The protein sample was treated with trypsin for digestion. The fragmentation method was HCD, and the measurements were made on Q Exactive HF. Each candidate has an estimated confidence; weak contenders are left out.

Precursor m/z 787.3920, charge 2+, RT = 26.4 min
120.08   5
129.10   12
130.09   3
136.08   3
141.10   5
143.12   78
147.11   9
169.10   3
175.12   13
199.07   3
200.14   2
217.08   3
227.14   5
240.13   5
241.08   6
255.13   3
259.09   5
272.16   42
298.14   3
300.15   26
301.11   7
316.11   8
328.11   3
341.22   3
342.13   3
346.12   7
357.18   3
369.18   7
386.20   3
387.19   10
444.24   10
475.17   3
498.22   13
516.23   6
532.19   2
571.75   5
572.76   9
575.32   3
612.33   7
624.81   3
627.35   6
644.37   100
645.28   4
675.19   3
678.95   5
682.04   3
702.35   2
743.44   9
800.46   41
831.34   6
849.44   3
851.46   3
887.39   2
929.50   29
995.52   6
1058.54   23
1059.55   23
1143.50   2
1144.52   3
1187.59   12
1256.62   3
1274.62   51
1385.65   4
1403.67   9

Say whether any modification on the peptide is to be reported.
Yes, it bears carbamidomethylation on the N-terminus.

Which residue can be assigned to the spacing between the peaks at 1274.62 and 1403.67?
Subtraction gives 129.05, which matches the residue mass of glutamate (E) (129.04).

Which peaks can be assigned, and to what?
175.12 [y1], 644.37 [y6], 743.44 [y7], 800.46 [y8], 929.50 [y9], 1058.54 [y10], 1187.59 [y11], 1274.62 [y12], 1403.67 [y13], 300.15 [b2], 387.19 [b3], 516.23 [b4], 645.28 [b5], 831.34 [b7], 627.35 [y6-NH3], 1256.62 [y12-H2O], 1385.65 [y13-H2O], 369.18 [b3-H2O], 498.22 [b4-H2O], 143.12 [a1], 272.16 [a2], 199.07 [internal ES-H2O], 217.08 [internal ES], 241.08 [internal EE-H2O], 259.09 [internal EE], 316.11 [internal EEG], 328.11 [internal ESE-H2O], 346.12 [internal ESE], 357.18 [internal PSTA], 475.17 [internal ESEE], 1059.55 [y10 M+1]

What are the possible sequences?
- (+57.02)-LESEEEGVPSTAIR (85%)

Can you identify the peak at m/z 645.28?
m/z 645.28 = b5; the first 5 residues (LESEE), charge 1+.

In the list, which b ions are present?
b2, b3, b4, b5 and b7.